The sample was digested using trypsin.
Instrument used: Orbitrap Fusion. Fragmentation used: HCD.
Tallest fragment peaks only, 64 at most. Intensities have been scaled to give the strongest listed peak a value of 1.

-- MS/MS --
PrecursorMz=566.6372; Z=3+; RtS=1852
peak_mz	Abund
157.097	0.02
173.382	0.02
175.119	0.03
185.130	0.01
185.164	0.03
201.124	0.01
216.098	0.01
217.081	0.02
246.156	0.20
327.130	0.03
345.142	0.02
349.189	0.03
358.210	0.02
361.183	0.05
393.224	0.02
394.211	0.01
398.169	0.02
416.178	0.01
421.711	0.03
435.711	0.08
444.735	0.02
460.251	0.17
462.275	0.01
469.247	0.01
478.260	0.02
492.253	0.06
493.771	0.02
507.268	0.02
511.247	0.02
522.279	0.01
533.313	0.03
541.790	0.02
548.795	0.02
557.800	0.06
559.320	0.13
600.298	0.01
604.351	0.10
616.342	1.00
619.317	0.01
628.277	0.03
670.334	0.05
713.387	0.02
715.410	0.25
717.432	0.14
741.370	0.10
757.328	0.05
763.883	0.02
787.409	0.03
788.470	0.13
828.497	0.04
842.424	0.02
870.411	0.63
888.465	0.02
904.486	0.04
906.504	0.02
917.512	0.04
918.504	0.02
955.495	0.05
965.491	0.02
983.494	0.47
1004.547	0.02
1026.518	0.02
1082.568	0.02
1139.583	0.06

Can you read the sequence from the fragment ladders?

Precursor m/z 566.6372 at 3+ works out to 1696.890 Da neutral mass.

y series, read from the C-terminus, starting from water plus a proton (19.018):
y1 175.119: +156.101 = R
y2 246.156: +71.037 = A
y3 361.183: +115.027 = D
y4 460.251: +99.068 = V
y5 559.320: +99.069 = V
y6 616.342: +57.022 = G
y7 715.410: +99.068 = V
y8 828.497: +113.087 = L/I
What remains between the final y ion and the whole peptide (MH+)? 869.40 = a stretch of undetermined residues

In the b series, reading runs from the N-terminus and begins at a proton (1.007):
b2 185.130: +184.123 = perhaps A + L/I (order unknown)
b4 393.224: +208.094 = perhaps A + H (order unknown)
b(n) 507.268: +114.044 = perhaps N, or G + G
b(n) 670.334: +163.066 = Y
b(n) 741.370: +71.036 = A
b(n) 870.411: +129.041 = E
b(n) 983.494: +113.083 = L/I
b(n) 1082.568: +99.074 = V
b(n) 1139.583: +57.015 = G

Combined: [184.123 Da][208.094 Da][114.044 Da]YAELVGVVDAR. These steps give only the mass of each gap. Any L could be I.

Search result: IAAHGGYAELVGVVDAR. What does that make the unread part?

- IA: calculated 184.121, observed 184.123
- AH: calculated 208.096, observed 208.094
- GG: calculated 114.043, observed 114.044
Its calculated mass is 1696.890 Da, and the precursor gives 1696.890.

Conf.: 0.99
Annotation:
y(1) +R: 175.119
y(2) +A: 246.156
y(3) +D: 361.183
y(4) +V: 460.251
y(5) +V: 559.320
y(6) +G: 616.342
y(7) +V: 715.410
y(7)++: 358.210
y(8) +L: 828.497
b(2) +IA: 185.130
b(4) +AH: 393.224
b(6) +GG: 507.268
b(7) +Y: 670.334
b(8) +A: 741.370
b(9) +E: 870.411
b(9)++: 435.711
b(10) +L: 983.494
b(10)++: 492.253
b(11) +V: 1082.568
b(11)++: 541.790
b(12) +G: 1139.583
b(10)-H2O: 965.491
a(10): 955.495
int(VG): 157.097